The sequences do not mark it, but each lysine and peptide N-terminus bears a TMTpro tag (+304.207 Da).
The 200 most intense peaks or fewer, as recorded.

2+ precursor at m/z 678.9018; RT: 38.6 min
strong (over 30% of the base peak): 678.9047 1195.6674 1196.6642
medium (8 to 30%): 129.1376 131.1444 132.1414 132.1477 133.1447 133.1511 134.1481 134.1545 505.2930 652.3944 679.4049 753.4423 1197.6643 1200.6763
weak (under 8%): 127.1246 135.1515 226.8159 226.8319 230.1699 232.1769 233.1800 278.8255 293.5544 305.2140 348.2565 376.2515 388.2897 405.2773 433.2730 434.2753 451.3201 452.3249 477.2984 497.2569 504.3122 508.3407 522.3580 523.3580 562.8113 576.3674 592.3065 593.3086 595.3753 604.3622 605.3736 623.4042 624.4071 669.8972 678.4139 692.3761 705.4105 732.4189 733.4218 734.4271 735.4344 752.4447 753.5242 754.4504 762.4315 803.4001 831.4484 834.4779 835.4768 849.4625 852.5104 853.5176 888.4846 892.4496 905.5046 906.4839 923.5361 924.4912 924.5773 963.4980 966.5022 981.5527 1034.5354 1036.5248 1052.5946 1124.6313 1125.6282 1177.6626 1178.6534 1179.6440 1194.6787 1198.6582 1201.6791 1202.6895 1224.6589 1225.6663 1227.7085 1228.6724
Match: AEVTGSGK (0.99)
Modified residues: only the fixed ones
Calculated mass: 1355.7906 Da
Error: -1.1 ppm
Measured neutral mass: 1355.789 Da
Annotated peaks: 127.1246 is reporter, 129.1376 is reporter, 131.1444 is reporter, 132.1414 is reporter, 132.1477 is reporter, 133.1447 is reporter, 133.1511 is reporter, 134.1481 is reporter, 134.1545 is reporter, 135.1515 is reporter, 305.2140 is tag ion, 348.2565 is a1, 376.2515 is b1, 451.3201 is y1, 452.3249 is y1 iso1, 477.2984 is a2, 505.2930 is b2, 508.3407 is y2, 576.3674 is a3, 595.3753 is y3, 604.3622 is b3, 652.3944 is y4, 669.8972 is prec-H2O²⁺, 678.9047 is prec²⁺, 679.4049 is prec²⁺ iso1, 705.4105 is b4, 753.4423 is y5, 754.4504 is y5 iso1, 762.4315 is b5, 831.4484 is b6-H2O, 835.4768 is y6-NH3, 849.4625 is b6, 852.5104 is y6, 853.5176 is y6 iso1, 906.4839 is b7, 981.5527 is y7

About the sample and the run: Enzyme used for proteolysis: trypsin. Note that the instrument was Orbitrap Fusion Lumos.